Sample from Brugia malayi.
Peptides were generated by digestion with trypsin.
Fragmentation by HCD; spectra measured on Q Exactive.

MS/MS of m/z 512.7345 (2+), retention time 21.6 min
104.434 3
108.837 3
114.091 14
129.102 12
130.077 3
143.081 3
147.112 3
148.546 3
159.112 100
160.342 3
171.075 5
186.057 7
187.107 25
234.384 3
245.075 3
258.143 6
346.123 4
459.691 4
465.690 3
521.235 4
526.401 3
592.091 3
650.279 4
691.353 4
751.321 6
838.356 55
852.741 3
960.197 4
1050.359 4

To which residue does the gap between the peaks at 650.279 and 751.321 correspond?
The gap equals 101.042 and corresponds to threonine (T), which has a residue mass of 101.048.

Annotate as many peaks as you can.
147.112 y1 +K; 521.235 y4 +DMQ; 650.279 y5 +E; 751.321 y6 +T; 838.356 y7 +S; 187.107 b2 +SV; 129.102 y1-H2O; 258.143 y2-NH3; 159.112 a2; 245.075 internal ED; 346.123 internal TED

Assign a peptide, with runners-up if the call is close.
#1 SVSTEDMQK [99%]